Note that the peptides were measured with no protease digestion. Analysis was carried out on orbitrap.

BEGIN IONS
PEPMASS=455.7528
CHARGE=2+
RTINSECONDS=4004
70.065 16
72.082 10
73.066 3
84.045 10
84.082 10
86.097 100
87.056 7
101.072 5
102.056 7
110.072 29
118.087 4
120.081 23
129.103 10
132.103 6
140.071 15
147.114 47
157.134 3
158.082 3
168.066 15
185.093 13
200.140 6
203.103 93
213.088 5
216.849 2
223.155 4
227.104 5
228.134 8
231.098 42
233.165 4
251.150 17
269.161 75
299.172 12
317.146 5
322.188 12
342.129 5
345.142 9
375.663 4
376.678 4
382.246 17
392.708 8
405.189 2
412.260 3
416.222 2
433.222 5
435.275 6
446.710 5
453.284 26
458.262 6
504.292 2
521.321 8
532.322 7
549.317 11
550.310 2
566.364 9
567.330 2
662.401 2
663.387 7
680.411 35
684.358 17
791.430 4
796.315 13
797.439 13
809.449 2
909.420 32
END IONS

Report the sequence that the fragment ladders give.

The precursor sits at m/z 455.7528 with charge 2+, so the neutral mass is 909.491 Da.

The y ladder begins at 19.018 (water plus a proton) and is read from the C-terminus:
y1 132.103: +113.085 = L/I
y2 269.161: +137.058 = H
y3 382.246: +113.085 = L/I
y4 453.284: +71.038 = A
y5 566.364: +113.080 = L/I
y6 680.411: +114.047 = N
y7 809.449: +129.038 = E
From: last y ion; to: whole peptide (MH+); difference: 101.05 = T

For the b series, read from the N-terminus and start from a proton (1.007):
b2 231.098: +230.091 = a gap consistent with E + T, or M + V
b3 345.142: +114.044 = N

With a calculated mass of 909.492 Da, TENLALHI is the matched peptide. The mass differences alone cannot distinguish L from I.

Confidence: 99%
Annotation: y1 = 132.103, y2 = 269.161, y3 = 382.246, y4 = 453.284, y5 = 566.364, y6 = 680.411, y7 = 809.449, b2 = 231.098, b3 = 345.142, y2-H2O = 251.150, y4-H2O = 435.275, y6-NH3 = 663.387, b2-H2O = 213.088, a2 = 203.103, a3 = 317.146, internal-NL-CO = 200.140, internal-NL = 228.134, internal-NLA = 299.172, internal-ALH = 322.188, immonium E-H2O = 84.045, immonium L/I = 86.097, immonium N = 87.056, immonium E = 102.056, immonium H = 110.072